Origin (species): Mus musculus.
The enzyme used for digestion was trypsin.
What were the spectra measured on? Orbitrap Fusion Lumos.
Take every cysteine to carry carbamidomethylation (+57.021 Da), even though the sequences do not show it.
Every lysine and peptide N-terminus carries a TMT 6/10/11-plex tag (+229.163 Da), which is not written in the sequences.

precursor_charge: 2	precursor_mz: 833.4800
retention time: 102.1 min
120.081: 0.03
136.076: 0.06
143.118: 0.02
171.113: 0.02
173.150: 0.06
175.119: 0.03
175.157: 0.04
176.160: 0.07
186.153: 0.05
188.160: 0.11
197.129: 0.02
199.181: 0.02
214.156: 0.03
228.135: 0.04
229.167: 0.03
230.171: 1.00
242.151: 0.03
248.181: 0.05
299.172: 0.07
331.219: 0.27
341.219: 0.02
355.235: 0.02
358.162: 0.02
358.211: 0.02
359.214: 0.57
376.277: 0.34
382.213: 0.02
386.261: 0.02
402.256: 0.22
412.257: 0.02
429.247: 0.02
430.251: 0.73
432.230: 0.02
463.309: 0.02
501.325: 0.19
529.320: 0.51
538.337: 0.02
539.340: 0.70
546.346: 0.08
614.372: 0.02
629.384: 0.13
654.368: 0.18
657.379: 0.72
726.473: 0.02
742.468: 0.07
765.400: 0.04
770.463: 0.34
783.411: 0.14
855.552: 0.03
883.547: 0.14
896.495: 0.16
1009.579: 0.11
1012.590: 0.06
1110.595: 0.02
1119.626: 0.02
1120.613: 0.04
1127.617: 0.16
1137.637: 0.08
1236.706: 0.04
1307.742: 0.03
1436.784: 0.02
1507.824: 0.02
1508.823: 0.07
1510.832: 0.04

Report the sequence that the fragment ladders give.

The precursor is at m/z 833.4800, its charge is 2+, and its neutral mass is 1664.945 Da.

y series read C-terminus first; origin at water plus a proton (19.018):
y1 376.277: +357.259 = K(+229.16)
y2 539.340: +163.063 = Y
y3 654.368: +115.028 = D
y4 783.411: +129.043 = E
y5 896.495: +113.084 = L/I
y6 1009.579: +113.084 = L/I
y7 1137.637: +128.058 = Q
y8 1236.706: +99.069 = V
y9 1307.742: +71.036 = A
Interval from the last y ion to the full peptide (MH+): 358.21 = E with the terminal +229.16

b ladder, starting at 1.007 for a proton, read from the N-terminus:
b1 359.214: +358.207 = E with the terminal +229.16
b2 430.251: +71.037 = A
b3 529.320: +99.069 = V
b4 657.379: +128.059 = Q
b5 770.463: +113.084 = L/I
b6 883.547: +113.084 = L/I
b7 1012.590: +129.043 = E
b8 1127.617: +115.027 = D
From the final b ion to the full peptide (MH+, water subtracted): 520.33 = maybe K(+229.16) + Y; order not shown

The match is the peptide EAVQLLEDYK. Its calculated mass is 1664.939 Da. The masses do not tell L from I, so that choice is not read from the ladders.

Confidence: very high, 99%
Marked peaks: 136.076: imm. Y, 143.118: int. AV-CO, 171.113: int. AV, 214.156: int. QL-CO, 228.135: int. VQ, 230.171: whole tag, 242.151: int. QL, 299.172: int. AVQ, 331.219: a1, 341.219: int. VQL, 355.235: int. QLL, 358.162: int. LED, 359.214: b1, 376.277: y1, 402.256: a2, 412.257: int. AVQL, 430.251: b2, 501.325: a3, 529.320: b3, 539.340: y2, 629.384: a4, 654.368: y3, 657.379: b4, 742.468: a5, 765.400: y4-H2O, 770.463: b5, 783.411: y4, 855.552: a6, 883.547: b6, 896.495: y5, 1009.579: y6, 1012.590: b7, 1110.595: b8-NH3, 1119.626: y7-H2O, 1120.613: y7-NH3, 1127.617: b8, 1137.637: y7, 1236.706: y8, 1307.742: y9